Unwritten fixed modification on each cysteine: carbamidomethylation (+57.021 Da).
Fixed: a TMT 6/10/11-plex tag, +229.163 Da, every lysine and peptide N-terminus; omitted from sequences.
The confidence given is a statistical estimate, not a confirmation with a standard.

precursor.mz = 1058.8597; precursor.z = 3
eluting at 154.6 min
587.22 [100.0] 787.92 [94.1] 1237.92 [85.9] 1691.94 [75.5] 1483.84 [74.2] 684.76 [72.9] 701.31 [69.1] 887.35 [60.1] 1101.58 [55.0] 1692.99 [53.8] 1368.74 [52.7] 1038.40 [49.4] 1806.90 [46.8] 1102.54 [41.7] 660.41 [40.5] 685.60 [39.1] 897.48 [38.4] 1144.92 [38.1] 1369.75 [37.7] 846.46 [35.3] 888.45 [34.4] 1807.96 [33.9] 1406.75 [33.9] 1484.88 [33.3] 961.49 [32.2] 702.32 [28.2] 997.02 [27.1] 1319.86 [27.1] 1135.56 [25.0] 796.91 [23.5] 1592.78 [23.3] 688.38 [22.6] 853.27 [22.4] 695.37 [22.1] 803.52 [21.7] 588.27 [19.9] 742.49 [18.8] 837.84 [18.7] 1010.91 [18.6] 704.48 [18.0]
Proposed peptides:
* VM(+15.99)VLDSATQESWVDPGIDVWNPSEVR (probable)
Modifications: oxidation on M2; Calculated monoisotopic mass: 3173.5542 Da; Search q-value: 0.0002; Protein: Thioredoxin domain-containing protein (PAPYR_6745, A0ABQ8UJ37); Residues: 319-344; Species: Paratrimastix pyriformis
Identified fragments: {"587.22": "y5", "588.27": "y5 13C", "688.38": "b4", "701.31": "y6", "702.32": "y6 13C", "742.49": "y13^2+", "796.91": "b12^2+", "803.52": "b5", "846.46": "b13^2+", "887.35": "y7", "888.45": "y7 13C", "961.49": "b7", "1101.58": "y9", "1102.54": "y9 13C", "1135.56": "b19-H2O^2+", "1144.92": "b19^2+", "1237.92": "b20^2+", "1319.86": "b10", "1368.74": "y12", "1369.75": "y12 13C", "1406.75": "b11", "1483.84": "y13", "1484.88": "y13 13C", "1592.78": "b12", "1691.94": "b13", "1692.99": "b13 13C", "1806.90": "b14", "1807.96": "b14 13C"}

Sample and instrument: Sample organism: Paratrimastix pyriformis. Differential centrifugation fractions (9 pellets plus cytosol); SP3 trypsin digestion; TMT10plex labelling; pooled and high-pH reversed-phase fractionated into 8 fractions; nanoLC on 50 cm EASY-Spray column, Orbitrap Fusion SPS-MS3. Recorded for this sample: material: cells; tmt channels: differential centrifugation subcellular fractions (LOPIT). The digest was prepared with trypsin. The fragmentation method was CID, and the measurements were made on Orbitrap Fusion. Fragment m/z values are accurate only to about 0.5.